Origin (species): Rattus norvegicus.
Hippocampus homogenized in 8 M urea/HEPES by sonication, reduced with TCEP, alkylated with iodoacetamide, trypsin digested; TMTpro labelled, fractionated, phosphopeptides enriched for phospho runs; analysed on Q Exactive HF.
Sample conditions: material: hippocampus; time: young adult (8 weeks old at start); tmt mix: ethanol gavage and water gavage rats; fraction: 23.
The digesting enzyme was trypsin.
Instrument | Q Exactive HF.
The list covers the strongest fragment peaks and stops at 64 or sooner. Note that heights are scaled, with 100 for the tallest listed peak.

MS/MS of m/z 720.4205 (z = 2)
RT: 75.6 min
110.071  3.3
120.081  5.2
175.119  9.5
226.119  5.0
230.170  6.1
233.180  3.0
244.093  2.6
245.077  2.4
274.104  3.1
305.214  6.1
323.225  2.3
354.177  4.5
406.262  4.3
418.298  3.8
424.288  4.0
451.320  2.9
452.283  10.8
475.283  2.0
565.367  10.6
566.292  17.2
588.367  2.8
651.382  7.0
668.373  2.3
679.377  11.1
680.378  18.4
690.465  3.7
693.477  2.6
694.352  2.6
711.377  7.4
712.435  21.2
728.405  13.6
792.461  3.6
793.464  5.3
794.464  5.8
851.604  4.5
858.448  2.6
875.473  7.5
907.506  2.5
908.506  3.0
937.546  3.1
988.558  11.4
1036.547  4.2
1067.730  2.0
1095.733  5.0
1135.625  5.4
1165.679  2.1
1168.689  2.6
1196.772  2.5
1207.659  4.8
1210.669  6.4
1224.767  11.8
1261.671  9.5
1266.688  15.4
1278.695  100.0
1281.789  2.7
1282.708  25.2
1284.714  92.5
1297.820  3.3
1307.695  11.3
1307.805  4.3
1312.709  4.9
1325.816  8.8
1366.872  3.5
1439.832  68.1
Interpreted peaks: y1 +R (175.119), y6 (728.405), y7 +F (875.473), y8 +L (988.558), b1 +(tmtpro)-F (452.283), b2 +L (565.367), b3 +F (712.435), b5 +PQ (937.546), y6-NH3 (711.377), y7-NH3 (858.448), a1 (424.288), precursor (1439.832), imm. F (120.081), tag ion (305.214)
Possible identities:
#1 (tmtpro)-FLFPQQSLR [99%]
Monoisotopic mass: 1438.8257 Da
Precursor mass error: +0.5 ppm
Bonds covered: 5 of 8
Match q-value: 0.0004
Source protein: FRY microtubule binding protein (Fry, A0A096MKB4)
Protein's organism: Rattus norvegicus